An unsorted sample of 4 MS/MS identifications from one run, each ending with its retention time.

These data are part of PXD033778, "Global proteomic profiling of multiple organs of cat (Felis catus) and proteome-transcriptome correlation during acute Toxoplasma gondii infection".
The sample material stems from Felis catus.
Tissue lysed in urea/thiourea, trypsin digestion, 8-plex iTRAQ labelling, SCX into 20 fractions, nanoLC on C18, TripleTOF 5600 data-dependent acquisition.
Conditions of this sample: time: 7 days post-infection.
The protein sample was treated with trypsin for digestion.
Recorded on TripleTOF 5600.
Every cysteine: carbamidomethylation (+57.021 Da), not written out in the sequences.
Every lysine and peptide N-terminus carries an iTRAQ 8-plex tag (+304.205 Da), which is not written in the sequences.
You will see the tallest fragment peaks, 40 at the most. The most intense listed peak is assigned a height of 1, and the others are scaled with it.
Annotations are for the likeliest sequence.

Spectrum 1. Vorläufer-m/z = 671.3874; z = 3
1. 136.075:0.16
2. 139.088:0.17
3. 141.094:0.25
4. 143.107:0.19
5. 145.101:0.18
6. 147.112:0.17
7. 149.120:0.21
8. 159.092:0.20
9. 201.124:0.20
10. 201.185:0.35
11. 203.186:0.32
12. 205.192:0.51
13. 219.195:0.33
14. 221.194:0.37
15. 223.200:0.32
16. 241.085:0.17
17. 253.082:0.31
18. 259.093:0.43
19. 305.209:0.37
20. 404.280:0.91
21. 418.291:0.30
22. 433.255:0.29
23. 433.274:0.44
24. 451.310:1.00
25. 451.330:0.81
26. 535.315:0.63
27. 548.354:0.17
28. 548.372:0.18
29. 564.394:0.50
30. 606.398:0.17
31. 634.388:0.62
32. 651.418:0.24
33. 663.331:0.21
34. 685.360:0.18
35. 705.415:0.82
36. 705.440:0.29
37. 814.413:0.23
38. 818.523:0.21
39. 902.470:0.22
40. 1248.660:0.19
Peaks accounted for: 451.310 [y1]; 564.394 [y2]; 651.418 [y3]; 404.280 [b1]; 535.315 [b2]; 634.388 [b3]; 705.415 [b4]; 818.523 [b5]; 1248.660 [b9]; 606.398 [a3]; 305.209 [tag ion]
First choice: VMVALGEEDLSIK
Probability: 0.99
Recorded at 44.0 min

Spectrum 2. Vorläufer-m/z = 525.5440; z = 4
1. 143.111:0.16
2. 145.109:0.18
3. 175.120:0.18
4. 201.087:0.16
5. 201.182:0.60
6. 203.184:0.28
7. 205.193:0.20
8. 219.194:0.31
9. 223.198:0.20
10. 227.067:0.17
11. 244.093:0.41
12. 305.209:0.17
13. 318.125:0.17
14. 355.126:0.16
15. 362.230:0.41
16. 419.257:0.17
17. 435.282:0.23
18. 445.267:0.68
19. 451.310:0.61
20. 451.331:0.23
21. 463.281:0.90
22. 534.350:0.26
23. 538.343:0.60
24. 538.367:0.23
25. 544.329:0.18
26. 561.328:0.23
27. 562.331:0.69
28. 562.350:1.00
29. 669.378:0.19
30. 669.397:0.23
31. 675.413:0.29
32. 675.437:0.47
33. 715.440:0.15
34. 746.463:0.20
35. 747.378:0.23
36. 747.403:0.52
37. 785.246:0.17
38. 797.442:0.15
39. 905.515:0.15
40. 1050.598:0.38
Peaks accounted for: 451.310 [y1]; 538.343 [y2]; 669.397 [y3]; 797.442 [y4]; 362.230 [b1]; 463.281 [b2]; 562.350 [b3]; 675.437 [b4]; 746.463 [b5]; 445.267 [b2-H2O]; 544.329 [b3-H2O]; 435.282 [a2]; 534.350 [a3]; 201.087 [internal-AE]; 305.209 [tag ion]
First choice: GTVLAEDQLAQMSK
Probability: 0.99
Recorded at 33.8 min

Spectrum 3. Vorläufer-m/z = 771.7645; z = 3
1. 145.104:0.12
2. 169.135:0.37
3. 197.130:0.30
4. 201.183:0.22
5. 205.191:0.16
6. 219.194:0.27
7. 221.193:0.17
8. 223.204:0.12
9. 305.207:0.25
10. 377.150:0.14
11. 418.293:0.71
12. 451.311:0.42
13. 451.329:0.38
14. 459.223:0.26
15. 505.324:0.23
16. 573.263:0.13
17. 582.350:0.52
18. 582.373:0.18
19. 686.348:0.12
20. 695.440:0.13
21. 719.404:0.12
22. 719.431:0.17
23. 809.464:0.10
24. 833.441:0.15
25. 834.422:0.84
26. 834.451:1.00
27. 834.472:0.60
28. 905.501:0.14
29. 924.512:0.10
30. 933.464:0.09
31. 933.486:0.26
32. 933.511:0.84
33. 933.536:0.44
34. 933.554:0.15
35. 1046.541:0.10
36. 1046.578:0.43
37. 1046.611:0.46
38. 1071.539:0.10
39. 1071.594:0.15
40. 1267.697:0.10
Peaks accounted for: 451.311 [y1]; 582.350 [y2]; 695.440 [y3]; 924.512 [y5]; 1071.594 [y6]; 1267.697 [y8]; 418.293 [b1]; 505.324 [b2]; 719.431 [b4]; 834.451 [b5]; 933.511 [b6]; 1046.611 [b7]; 169.135 [internal-PV-CO]; 197.130 [internal-PV]; 459.223 [internal-PVFD]; 573.263 [internal-PVFDN]; 686.348 [internal-PVFDNL]
First choice: ISVDDVLPVFDNLMK
Probability: 0.99
Recorded at 52.5 min

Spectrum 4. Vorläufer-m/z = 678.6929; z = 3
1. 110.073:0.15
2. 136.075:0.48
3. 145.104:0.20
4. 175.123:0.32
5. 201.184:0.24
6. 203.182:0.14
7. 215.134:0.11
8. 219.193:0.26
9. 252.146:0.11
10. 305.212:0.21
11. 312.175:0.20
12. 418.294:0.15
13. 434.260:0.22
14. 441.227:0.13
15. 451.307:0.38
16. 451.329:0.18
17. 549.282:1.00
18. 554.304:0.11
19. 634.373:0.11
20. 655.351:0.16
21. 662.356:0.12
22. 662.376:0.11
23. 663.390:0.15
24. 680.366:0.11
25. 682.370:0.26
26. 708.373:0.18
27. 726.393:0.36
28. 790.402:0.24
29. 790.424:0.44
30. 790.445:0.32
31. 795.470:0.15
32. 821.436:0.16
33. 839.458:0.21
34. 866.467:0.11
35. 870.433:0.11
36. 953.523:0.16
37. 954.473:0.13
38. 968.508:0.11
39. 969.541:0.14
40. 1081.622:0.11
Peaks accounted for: 312.175 [y2]; 441.227 [y3]; 554.304 [y4]; 655.351 [y5]; 726.393 [y6]; 839.458 [y7]; 968.508 [y8]; 434.260 [b1]; 549.282 [b2]; 662.376 [b3]; 790.424 [b4]; 708.373 [y6-H2O]; 634.373 [a3]; 110.073 [imm(H)]; 136.075 [imm(Y)]; 305.212 [tag ion]
First choice: EDIQYLELATLEHR
Probability: 0.99
Recorded at 40.5 min